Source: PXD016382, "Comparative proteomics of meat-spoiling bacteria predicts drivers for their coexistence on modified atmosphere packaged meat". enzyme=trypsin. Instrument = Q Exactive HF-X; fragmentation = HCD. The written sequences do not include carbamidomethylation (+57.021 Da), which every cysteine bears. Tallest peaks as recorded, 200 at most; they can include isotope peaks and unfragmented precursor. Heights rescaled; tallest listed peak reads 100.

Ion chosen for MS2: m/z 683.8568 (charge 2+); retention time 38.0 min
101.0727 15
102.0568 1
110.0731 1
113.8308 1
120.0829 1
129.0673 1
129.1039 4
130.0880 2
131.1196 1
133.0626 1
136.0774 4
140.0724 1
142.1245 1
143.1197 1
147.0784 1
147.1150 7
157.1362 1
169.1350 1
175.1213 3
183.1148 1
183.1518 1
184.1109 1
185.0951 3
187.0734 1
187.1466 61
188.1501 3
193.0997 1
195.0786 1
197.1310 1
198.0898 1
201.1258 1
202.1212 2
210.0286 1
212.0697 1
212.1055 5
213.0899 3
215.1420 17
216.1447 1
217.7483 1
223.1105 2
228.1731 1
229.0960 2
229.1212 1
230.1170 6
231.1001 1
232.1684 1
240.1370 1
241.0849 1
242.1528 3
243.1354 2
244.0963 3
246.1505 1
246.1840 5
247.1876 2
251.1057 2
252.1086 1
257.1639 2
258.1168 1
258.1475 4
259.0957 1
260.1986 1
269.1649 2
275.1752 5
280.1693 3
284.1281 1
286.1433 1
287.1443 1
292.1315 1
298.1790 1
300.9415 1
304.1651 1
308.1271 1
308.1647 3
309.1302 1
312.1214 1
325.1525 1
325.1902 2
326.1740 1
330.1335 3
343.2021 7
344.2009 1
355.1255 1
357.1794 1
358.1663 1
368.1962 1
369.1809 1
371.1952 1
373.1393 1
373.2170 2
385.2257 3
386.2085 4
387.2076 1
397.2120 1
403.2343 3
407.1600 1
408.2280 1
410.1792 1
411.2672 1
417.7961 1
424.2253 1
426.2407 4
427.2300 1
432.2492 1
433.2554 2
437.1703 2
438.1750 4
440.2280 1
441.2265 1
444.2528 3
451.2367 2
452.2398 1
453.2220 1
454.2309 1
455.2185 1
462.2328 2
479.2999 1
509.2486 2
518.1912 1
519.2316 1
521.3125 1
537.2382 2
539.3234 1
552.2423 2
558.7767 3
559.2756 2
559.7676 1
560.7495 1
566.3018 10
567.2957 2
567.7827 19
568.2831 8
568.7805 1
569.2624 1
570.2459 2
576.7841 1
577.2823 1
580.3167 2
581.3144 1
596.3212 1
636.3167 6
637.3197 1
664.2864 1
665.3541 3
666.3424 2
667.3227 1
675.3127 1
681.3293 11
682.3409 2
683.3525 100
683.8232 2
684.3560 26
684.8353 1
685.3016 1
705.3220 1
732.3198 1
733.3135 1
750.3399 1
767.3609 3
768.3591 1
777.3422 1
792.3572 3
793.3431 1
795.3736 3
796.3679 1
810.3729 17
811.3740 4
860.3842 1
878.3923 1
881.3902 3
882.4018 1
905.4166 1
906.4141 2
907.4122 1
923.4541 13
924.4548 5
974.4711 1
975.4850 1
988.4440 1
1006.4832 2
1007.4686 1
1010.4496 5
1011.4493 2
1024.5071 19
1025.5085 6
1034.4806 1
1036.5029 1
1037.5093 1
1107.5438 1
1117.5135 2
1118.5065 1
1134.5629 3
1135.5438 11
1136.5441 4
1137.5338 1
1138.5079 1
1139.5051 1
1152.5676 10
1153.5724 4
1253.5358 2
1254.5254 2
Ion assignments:
m/z 101.07: immonium Q
m/z 102.06: immonium E
m/z 129.10: y1-H2O
m/z 130.09: y1-NH3
m/z 136.08: immonium Y
m/z 147.12: y1
m/z 187.15: a2
m/z 188.15: a2 isotope
m/z 197.13: b2-H2O
m/z 202.12: internal QT-CO
m/z 212.11: internal QT-H2O
m/z 215.14: b2
m/z 216.14: b2 isotope
m/z 230.12: internal QT
m/z 242.15: internal IQ
m/z 243.14: internal LE
m/z 257.16: y2-H2O
m/z 258.15: y2-NH3
m/z 275.18: y2
m/z 292.13: internal YQ
m/z 325.19: b3-H2O
m/z 326.17: b3-NH3
m/z 343.20: b3
m/z 358.17: internal LED
m/z 385.23: y3-H2O
m/z 386.21: y3-NH3
m/z 403.23: y3
m/z 407.16: internal DYQ
m/z 426.24: b4-H2O
m/z 444.25: b4
m/z 462.23: y7++
m/z 539.32: b5-H2O
m/z 566.30: y4
m/z 567.78: y9-H2O++
m/z 568.28: y9-H2O++ isotope
m/z 568.78: y9-H2O++ 2nd isotope
m/z 576.78: y9++
m/z 577.28: y9++ isotope
m/z 681.33: y5
m/z 792.36: y6-H2O
m/z 793.34: y6-NH3
m/z 810.37: y6
m/z 811.37: y6 isotope
m/z 923.45: y7
m/z 924.45: y7 isotope
m/z 1024.51: y8
m/z 1025.51: y8 isotope
m/z 1134.56: y9-H2O
m/z 1135.54: y9-NH3
m/z 1136.54: y9-NH3 isotope
m/z 1152.57: y9
m/z 1153.57: y9 isotope
Sequences that fit:
#1 TIQTLEDYQQK (confidence 0.99)
Formula: C59H95N15O22
Precursor mass error: +15.7 ppm
Bonds covered: 9 of 10
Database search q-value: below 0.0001